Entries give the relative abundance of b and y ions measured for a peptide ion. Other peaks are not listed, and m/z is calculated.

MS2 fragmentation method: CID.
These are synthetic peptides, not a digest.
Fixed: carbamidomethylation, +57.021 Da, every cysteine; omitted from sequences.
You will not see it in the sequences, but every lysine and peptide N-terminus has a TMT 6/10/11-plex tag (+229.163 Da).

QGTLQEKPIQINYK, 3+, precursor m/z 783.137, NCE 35
m/z 358.229, intensità 12.0 b1+ | m/z 376.276, intensità 16.0 y1+ | m/z 415.250, intensità 5.0 b2+ | m/z 516.298, intensità 11.0 b3+ | m/z 539.339, intensità 18.0 y2+ |
m/z 552.834, intensità 4.0 y7++ | m/z 622.374, intensità 100.0 b7++ | m/z 629.382, intensità 9.0 b4+ | m/z 653.382, intensità 41.0 y3+ | m/z 670.901, intensità 12.0 b8++ |
m/z 727.443, intensità 35.0 b9++ | m/z 731.463, intensità 58.0 y8++ | m/z 757.441, intensità 15.0 b5+ | m/z 766.466, intensità 30.0 y4+ | m/z 791.472, intensità 30.0 b10++ |
m/z 795.985, intensità 6.0 y9++ | m/z 848.014, intensità 30.0 b11++ | m/z 860.014, intensità 17.0 y10++ | m/z 886.483, intensità 42.0 b6+ | m/z 894.525, intensità 27.0 y5+ |
m/z 905.035, intensità 18.0 b12++ | m/z 916.556, intensità 16.0 y11++ | m/z 967.080, intensità 7.0 y12++ | m/z 986.567, intensità 19.0 b13++ | m/z 995.591, intensità 60.0 y13++ |
m/z 1007.609, intensità 5.0 y6+ | m/z 1104.661, intensità 68.0 y7+ | m/z 1243.741, intensità 12.0 b7+ | m/z 1453.878, intensità 2.0 b9+ | m/z 1461.919, intensità 2.0 y8+ |
m/z 1581.937, intensità 1.0 b10+ | m/z 1695.021, intensità 1.0 b11+

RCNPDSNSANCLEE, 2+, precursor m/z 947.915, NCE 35
m/z 386.271, intensità 3.0 b1+ | m/z 537.253, intensità 4.0 b7++ | m/z 546.302, intensità 2.0 b2+ | m/z 550.218, intensità 2.0 y4+ | m/z 580.769, intensità 2.0 b8++ |
m/z 616.288, intensità 4.0 b9++ | m/z 660.345, intensità 16.0 b3+ | m/z 664.261, intensità 5.0 y5+ | m/z 673.309, intensità 19.0 b10++ | m/z 753.325, intensità 41.0 b11++ |
m/z 757.398, intensità 3.0 b4+ | m/z 809.867, intensità 32.0 b12++ | m/z 822.330, intensità 3.0 y7+ | m/z 872.425, intensità 97.0 b5+ | m/z 874.388, intensità 100.0 b13++ |
m/z 959.457, intensità 2.0 b6+ | m/z 1023.405, intensità 13.0 y9+ | m/z 1073.500, intensità 7.0 b7+ | m/z 1160.532, intensità 4.0 b8+ | m/z 1231.569, intensità 9.0 b9+ |
m/z 1235.484, intensità 8.0 y11+ | m/z 1345.612, intensità 8.0 b10+ | m/z 1349.527, intensità 1.0 y12+

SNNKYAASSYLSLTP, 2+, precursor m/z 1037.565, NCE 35
m/z 604.345, intensità 2.0 b7++ | m/z 647.861, intensità 2.0 b8++ | m/z 691.377, intensità 3.0 b9++ | m/z 772.909, intensità 8.0 b10++ | m/z 829.451, intensità 24.0 b11++ |
m/z 872.967, intensità 32.0 b12++ | m/z 929.509, intensità 25.0 b13++ | m/z 980.033, intensità 100.0 b14++ | m/z 1136.646, intensità 1.0 b6+ | m/z 1207.684, intensità 2.0 b7+ |
m/z 1294.716, intensità 1.0 b8+ | m/z 1657.895, intensità 1.0 b11+

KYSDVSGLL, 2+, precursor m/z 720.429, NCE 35
m/z 476.779, intensità 83.0 b4++ | m/z 526.313, intensità 17.0 b5++ | m/z 569.829, intensità 18.0 b6++ | m/z 587.428, intensità 4.0 b1+ | m/z 598.340, intensità 100.0 b7++ |
m/z 654.882, intensità 94.0 b8++ | m/z 750.491, intensità 1.0 b2+ | m/z 952.550, intensità 6.0 b4+ | m/z 1051.619, intensità 4.0 b5+ | m/z 1138.651, intensità 2.0 b6+ |
m/z 1195.672, intensità 4.0 b7+

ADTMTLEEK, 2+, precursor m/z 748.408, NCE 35
m/z 301.207, intensità 15.0 b1+ | m/z 376.276, intensità 50.0 y1+ | m/z 416.234, intensità 92.0 b2+ | m/z 505.318, intensità 53.0 y2+ | m/z 517.282, intensità 21.0 b3+ |
m/z 634.361, intensità 39.0 y3+ | m/z 648.322, intensità 33.0 b4+ | m/z 848.493, intensità 43.0 y5+ | m/z 862.454, intensità 20.0 b6+ | m/z 979.533, intensità 21.0 y6+ |
m/z 991.497, intensità 42.0 b7+ | m/z 1080.581, intensità 100.0 y7+ | m/z 1120.539, intensità 37.0 b8+ | m/z 1195.608, intensità 25.0 y8+

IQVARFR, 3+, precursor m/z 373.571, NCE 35
m/z 161.597, intensità 2.0 y2++ | m/z 175.119, intensità 25.0 y1+ | m/z 239.648, intensità 2.0 y3++ | m/z 275.166, intensità 7.0 y4++ | m/z 322.187, intensità 38.0 y2+ |
m/z 324.701, intensità 8.0 y5++ | m/z 343.254, intensità 42.0 b1+ | m/z 388.730, intensità 26.0 y6++ | m/z 399.263, intensità 71.0 b5++ | m/z 471.313, intensità 100.0 b2+ |
m/z 472.798, intensità 44.0 b6++ | m/z 478.288, intensità 5.0 y3+ | m/z 549.326, intensità 7.0 y4+ | m/z 570.381, intensità 33.0 b3+ | m/z 641.418, intensità 9.0 b4+ |
m/z 648.394, intensità 3.0 y5+ | m/z 776.453, intensità 2.0 y6+

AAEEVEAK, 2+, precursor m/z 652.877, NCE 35
m/z 301.207, intensità 8.0 b1+ | m/z 372.244, intensità 12.0 b2+ | m/z 376.276, intensità 31.0 y1+ | m/z 402.737, intensità 2.0 y5++ | m/z 447.313, intensità 30.0 y2+ |
m/z 467.258, intensità 1.0 y6++ | m/z 501.287, intensità 17.0 b3+ | m/z 502.777, intensità 9.0 y7++ | m/z 576.355, intensità 23.0 y3+ | m/z 630.330, intensità 100.0 b4+ |
m/z 675.424, intensità 14.0 y4+ | m/z 729.398, intensità 20.0 b5+ | m/z 804.466, intensità 18.0 y5+ | m/z 858.441, intensità 32.0 b6+ | m/z 929.478, intensità 9.0 b7+ |
m/z 933.509, intensità 9.0 y6+ | m/z 1004.546, intensità 16.0 y7+

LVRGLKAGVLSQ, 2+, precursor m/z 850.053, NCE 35
m/z 343.254, intensità 5.0 b1+ | m/z 347.193, intensità 1.0 y3+ | m/z 442.323, intensità 4.0 b2+ | m/z 563.397, intensità 17.0 b6++ | m/z 598.424, intensità 16.0 b3+ |
m/z 627.427, intensità 39.0 b8++ | m/z 629.396, intensità 2.0 y10++ | m/z 655.445, intensità 4.0 b4+ | m/z 676.961, intensità 70.0 b9++ | m/z 678.930, intensità 4.0 y11++ |
m/z 733.503, intensità 100.0 b10++ | m/z 768.529, intensità 45.0 b5+ | m/z 777.019, intensità 64.0 b11++ | m/z 931.577, intensità 5.0 y7+ | m/z 1044.661, intensità 2.0 y8+ |
m/z 1101.683, intensità 12.0 y9+ | m/z 1125.787, intensità 5.0 b6+ | m/z 1196.824, intensità 3.0 b7+ | m/z 1253.846, intensità 2.0 b8+ | m/z 1257.784, intensità 2.0 y10+ |
m/z 1352.914, intensità 6.0 b9+ | m/z 1356.852, intensità 3.0 y11+ | m/z 1465.998, intensità 3.0 b10+ | m/z 1553.030, intensità 2.0 b11+